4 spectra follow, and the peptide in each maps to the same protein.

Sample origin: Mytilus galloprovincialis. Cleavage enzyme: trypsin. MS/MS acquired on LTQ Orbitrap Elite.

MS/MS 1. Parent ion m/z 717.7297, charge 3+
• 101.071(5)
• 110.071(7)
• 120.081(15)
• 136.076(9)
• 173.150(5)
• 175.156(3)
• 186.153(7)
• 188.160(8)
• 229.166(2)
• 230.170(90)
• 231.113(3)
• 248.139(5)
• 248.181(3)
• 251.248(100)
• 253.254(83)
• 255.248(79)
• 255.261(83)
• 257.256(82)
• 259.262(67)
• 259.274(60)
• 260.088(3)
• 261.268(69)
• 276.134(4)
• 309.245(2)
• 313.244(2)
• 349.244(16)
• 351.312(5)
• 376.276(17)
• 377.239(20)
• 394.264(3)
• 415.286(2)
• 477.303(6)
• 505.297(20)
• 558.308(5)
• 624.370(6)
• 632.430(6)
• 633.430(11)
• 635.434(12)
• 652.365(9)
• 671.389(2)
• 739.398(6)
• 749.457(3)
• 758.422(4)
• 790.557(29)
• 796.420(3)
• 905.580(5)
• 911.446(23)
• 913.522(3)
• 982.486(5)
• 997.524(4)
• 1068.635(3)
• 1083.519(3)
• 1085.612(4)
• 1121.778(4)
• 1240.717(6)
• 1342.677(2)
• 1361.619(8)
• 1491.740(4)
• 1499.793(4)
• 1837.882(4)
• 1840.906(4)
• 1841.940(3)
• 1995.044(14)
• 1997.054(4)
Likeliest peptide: (+229.16)-FQFSGDATYN(+0.98)GK(+229.16)K(+229.16)
P(correct): 0.99
Peak assignments:
101.071  Imm-Q
120.081  Imm-F
136.076  Imm-Y
230.170  whole tag
349.244  a1
376.276  y1
377.239  b1
477.303  a2
505.297  b2
624.370  a3
652.365  b3
739.398  b4
790.557  y3
796.420  b5
905.580  y4
911.446  b6
982.486  b7
1068.635  y5
1083.519  b8
1240.717  y7
1361.619  b10

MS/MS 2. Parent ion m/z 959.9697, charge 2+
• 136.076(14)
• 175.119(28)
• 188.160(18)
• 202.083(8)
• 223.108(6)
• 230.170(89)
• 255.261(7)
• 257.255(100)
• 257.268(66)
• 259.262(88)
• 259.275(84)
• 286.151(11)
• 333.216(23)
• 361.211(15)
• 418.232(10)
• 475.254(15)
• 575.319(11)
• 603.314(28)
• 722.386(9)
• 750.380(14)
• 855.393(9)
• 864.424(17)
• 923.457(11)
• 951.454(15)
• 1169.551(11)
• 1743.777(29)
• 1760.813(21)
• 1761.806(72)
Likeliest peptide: (+229.16)-MGGQFNSLSTNSYQR
P(correct): 0.99
Peak assignments:
136.076  Imm-Y
175.119  y1
230.170  whole tag
286.151  y2-17
333.216  a1
361.211  b1
418.232  b2
475.254  b3
575.319  a4
603.314  b4
722.386  a5
750.380  b5
855.393  y7
864.424  b6
923.457  a7
951.454  b7
1169.551  y10

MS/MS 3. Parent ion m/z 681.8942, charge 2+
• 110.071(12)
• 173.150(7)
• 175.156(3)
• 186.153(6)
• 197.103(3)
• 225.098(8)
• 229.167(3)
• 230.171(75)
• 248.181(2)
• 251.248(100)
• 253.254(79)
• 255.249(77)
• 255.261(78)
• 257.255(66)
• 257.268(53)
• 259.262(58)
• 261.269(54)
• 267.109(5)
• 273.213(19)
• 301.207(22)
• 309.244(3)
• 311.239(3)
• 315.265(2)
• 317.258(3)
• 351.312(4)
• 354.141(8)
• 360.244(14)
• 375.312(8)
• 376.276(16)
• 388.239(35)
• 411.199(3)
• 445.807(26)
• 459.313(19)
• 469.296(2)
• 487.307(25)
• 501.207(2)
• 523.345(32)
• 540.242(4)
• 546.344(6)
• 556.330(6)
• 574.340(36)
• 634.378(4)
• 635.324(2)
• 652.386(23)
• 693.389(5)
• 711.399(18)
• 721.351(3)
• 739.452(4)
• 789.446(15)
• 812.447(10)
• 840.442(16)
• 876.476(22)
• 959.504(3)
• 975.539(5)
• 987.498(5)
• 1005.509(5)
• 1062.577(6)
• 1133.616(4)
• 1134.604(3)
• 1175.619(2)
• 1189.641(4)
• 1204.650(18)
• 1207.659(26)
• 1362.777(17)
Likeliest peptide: (+229.16)-ASVSHEFK(+229.16)
P(correct): 0.90
Peak assignments:
110.071  Imm-H
230.171  whole tag
273.213  a1
301.207  b1
354.141  internal SHE
360.244  a2
376.276  y1
388.239  b2
411.199  internal SVSH
459.313  a3
469.296  b3-18
487.307  b3
501.207  internal SHEF
523.345  y2
546.344  a4
556.330  b4-18
574.340  b4
634.378  y3-18
652.386  y3
693.389  b5-18
711.399  b5
789.446  y4
812.447  a6
840.442  b6
876.476  y5
975.539  y6
1062.577  y7
1362.777  p

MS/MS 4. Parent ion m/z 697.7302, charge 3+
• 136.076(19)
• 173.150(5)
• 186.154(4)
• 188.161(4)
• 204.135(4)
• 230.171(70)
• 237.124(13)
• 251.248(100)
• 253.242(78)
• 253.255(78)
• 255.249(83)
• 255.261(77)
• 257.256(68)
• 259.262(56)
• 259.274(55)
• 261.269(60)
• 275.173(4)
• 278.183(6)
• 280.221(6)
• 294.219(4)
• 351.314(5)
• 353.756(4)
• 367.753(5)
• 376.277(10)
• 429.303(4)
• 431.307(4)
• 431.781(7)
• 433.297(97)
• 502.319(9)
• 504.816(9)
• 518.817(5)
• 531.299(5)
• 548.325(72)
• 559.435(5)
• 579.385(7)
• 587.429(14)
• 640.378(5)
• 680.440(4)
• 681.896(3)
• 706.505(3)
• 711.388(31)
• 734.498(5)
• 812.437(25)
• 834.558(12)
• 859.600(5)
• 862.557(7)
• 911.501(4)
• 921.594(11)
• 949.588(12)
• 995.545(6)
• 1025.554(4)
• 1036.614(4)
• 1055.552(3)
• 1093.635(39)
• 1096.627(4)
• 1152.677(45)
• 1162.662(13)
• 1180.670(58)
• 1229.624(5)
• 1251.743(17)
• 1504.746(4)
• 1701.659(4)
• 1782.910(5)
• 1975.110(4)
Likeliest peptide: (+229.16)-K(+229.16)FQSSGSVTYN(+0.98)GK(+229.16)
P(correct): 0.99
Peak assignments:
136.076  Imm-Y
230.171  whole tag
294.219  b1^2+
367.753  b2^2+
376.277  y1
431.781  b3^2+
433.297  y2
518.817  b5^2+
531.299  y3-17
548.325  y3
559.435  a1
587.429  b1
640.378  b8^2+
681.896  b9-18^2+
706.505  a2
711.388  y4
734.498  b2
812.437  y5
834.558  a3
862.557  b3
911.501  y6
921.594  a4
949.588  b4
1036.614  b5
1055.552  y8
1093.635  b6
1152.677  a7
1162.662  b7-18
1180.670  b7
1229.624  y10
1504.746  y12

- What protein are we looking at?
  VWFD domain-containing protein (MGAL_10B092382A, A0A8B6HNF8).